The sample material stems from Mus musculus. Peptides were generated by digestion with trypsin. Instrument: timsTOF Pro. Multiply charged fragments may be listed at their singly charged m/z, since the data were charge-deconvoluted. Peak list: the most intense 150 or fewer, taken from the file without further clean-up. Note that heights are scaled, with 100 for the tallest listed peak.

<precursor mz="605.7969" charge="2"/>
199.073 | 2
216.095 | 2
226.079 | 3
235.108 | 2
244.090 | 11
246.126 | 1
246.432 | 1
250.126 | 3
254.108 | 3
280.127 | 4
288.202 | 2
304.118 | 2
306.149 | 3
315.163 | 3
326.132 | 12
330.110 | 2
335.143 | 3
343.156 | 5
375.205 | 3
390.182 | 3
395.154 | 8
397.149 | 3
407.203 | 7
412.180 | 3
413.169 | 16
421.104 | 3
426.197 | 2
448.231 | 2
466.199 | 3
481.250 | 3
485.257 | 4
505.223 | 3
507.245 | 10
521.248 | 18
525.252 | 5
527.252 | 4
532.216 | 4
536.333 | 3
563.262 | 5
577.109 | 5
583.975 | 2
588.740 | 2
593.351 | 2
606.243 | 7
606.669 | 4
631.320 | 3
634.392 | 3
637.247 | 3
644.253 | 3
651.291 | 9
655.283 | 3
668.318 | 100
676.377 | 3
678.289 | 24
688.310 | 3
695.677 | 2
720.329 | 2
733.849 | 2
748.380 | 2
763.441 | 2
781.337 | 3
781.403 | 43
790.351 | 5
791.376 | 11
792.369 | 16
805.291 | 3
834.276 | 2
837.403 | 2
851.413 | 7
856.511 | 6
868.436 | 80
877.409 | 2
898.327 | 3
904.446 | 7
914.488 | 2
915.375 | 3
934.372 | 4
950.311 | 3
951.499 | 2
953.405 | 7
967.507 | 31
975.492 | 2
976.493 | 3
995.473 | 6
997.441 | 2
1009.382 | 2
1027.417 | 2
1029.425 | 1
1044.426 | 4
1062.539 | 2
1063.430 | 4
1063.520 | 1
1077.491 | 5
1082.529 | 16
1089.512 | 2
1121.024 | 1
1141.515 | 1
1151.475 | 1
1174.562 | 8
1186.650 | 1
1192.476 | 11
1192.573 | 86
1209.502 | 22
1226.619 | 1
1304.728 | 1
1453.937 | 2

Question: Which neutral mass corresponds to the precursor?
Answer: 1209.579 Da, from (m/z − 1.00728) × 2.

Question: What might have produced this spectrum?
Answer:
  QDVSIFNMTR | near certain

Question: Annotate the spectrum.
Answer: a_2 at 216.10; b_2-H2O at 226.08; b_2 at 244.09; a_3 at 315.16; b_3-NH3 at 326.13; b_3 at 343.16; internal IFN at 375.21; y_3-NH3 at 390.18; y_3 at 407.20; b_4-H2O at 412.18; b_4-NH3 at 413.17; y_4 at 521.25; y_5-NH3 at 651.29; y_5 at 668.32; y_6 at 781.40; y_7-NH3 at 851.41; y_7 at 868.44; y_8 at 967.51; y_9 at 1082.53

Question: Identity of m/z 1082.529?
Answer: The annotation at m/z 1082.529 is y_9, which stands for the last 9 residues (DVSIFNMTR), charge 1+.

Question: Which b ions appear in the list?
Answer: b2 and b3.